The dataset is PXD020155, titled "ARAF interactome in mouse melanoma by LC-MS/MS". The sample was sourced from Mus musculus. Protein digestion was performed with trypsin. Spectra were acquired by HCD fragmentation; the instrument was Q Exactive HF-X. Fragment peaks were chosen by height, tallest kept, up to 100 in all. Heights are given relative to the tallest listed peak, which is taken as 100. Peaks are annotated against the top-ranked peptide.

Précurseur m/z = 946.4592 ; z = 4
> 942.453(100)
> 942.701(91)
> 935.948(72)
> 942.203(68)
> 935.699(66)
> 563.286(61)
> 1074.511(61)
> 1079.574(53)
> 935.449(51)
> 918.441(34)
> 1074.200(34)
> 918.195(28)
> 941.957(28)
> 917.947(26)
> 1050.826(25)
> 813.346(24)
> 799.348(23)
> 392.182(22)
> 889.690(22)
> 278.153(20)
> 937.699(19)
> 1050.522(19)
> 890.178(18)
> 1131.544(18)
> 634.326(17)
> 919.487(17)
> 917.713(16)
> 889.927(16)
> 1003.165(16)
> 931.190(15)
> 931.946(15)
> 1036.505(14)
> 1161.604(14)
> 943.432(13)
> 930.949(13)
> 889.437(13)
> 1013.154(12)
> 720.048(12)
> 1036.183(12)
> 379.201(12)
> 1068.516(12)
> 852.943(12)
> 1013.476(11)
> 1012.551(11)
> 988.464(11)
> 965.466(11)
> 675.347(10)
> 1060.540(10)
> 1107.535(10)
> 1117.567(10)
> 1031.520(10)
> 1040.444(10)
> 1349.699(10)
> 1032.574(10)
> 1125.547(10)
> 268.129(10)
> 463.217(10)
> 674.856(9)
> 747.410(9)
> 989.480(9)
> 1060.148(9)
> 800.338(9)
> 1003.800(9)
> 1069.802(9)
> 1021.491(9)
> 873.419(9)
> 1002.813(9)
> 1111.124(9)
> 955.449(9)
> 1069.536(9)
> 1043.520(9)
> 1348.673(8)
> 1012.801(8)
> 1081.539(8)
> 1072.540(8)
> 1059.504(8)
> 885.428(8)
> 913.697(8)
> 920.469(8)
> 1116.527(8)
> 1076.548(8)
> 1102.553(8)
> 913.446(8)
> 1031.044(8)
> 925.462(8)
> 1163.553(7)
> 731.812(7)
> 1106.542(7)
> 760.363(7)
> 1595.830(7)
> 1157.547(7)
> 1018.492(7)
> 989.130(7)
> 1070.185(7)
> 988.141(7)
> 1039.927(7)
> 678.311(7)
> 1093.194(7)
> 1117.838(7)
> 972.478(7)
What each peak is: no ion series assigned
Suggested sequence: none found
Observed mass: 3781.808 Da